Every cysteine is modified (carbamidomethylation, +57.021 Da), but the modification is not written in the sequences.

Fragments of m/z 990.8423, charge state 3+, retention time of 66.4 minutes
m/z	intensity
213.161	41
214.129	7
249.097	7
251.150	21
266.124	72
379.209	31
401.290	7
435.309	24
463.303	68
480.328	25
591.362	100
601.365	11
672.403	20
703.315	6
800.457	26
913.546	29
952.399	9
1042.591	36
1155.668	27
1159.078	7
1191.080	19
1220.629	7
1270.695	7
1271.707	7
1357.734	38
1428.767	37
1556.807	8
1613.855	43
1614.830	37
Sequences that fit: {"VLIHQPAM[Oxidation]GEAGHGQASDIEIQAAEILR": "99%"}
Mods: oxidation on M8
Formula: C127H208N38O42S
Theoretical neutral mass: 2969.5029 Da
Precursor error: +0.7 ppm
Cleavages seen: 16 of 27
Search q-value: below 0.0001
Observed mass: 2969.505 Da
Stretches of unproven order: V1-L2, I3-H4, P6-G12, A24-E25, I26-R28
Peak annotations:
mz,ion
591.362,b5+
266.124,int. HQ
463.303,b4+
1613.855,y15+
213.161,b2+
1357.734,y12+
1428.767,y13+
1042.591,y9+
379.209,int. IHQ
913.546,y8+
1155.668,y10+
800.457,y7+
435.309,a4+
251.150,int. IH
672.403,y6+
601.365,y5+
1556.807,y14+
1220.629,b12+
1271.707,y11+ isotope
1270.695,y11+
401.290,y3+

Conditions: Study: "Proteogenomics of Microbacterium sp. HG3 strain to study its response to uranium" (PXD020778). This sample is of Microbacterium sp. origin. Experimental condition: strain: HG3. Peptides were generated by digestion with trypsin. Measurements were performed with Q Exactive HF as the instrument.